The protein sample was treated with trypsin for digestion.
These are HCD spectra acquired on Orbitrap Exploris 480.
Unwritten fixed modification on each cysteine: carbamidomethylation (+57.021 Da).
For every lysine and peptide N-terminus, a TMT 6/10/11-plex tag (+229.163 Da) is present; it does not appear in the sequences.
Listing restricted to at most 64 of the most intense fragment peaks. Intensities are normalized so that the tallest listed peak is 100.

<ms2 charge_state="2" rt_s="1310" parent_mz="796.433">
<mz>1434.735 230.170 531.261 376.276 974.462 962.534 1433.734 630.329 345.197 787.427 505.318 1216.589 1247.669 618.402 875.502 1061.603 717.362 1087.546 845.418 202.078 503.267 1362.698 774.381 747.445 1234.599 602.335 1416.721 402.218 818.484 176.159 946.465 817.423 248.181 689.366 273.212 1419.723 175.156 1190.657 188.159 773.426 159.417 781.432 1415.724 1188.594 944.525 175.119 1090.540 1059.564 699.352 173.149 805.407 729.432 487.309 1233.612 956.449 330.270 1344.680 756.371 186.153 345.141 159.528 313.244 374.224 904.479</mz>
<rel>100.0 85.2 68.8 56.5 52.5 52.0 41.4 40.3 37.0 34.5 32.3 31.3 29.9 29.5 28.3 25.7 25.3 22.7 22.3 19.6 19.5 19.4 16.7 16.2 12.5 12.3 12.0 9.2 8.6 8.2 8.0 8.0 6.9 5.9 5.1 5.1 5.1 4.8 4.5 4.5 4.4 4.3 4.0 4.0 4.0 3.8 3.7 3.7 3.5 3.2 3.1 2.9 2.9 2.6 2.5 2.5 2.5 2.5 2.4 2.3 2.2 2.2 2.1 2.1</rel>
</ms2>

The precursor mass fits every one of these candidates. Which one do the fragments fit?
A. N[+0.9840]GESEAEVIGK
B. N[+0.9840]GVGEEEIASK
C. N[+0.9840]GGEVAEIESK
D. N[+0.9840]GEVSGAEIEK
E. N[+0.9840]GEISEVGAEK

Candidate D: N[+0.9840]GEVSGAEIEK. Tally of matched b and y ions: 8 for A, 6 for B, 6 for C, 19 for D and 10 for E.

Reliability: 99%
Fragment assignments:
| m/z | ion |
|---|---|
| 230.17 | tag ion |
| 531.26 | b3 |
| 376.28 | y1 |
| 974.46 | b8 |
| 962.53 | y7 |
| 630.33 | b4 |
| 345.20 | b1 |
| 787.43 | precursor-H2O^2+ |
| 505.32 | y2 |
| 1216.59 | b10 |
| 1247.67 | y10 |
| 618.40 | y3 |
| 875.50 | y6 |
| 1061.60 | y8 |
| 717.36 | b5 |
| 1087.55 | b9 |
| 845.42 | b7 |
| 503.27 | a3 |
| 774.38 | b6 |
| 747.45 | y4 |
| 602.34 | a4 |
| 402.22 | b2 |
| 818.48 | y5 |
| 946.47 | a8 |
| 817.42 | a7 |
| 689.37 | a5 |
| 1188.59 | a10 |
| 944.53 | y7-H2O |
| 699.35 | b5-H2O |
| 729.43 | y4-H2O |
| 487.31 | y2-H2O |
| 956.45 | b8-H2O |
| 756.37 | b6-H2O |
| 345.14 | internal SGAE |
| 374.22 | a2 |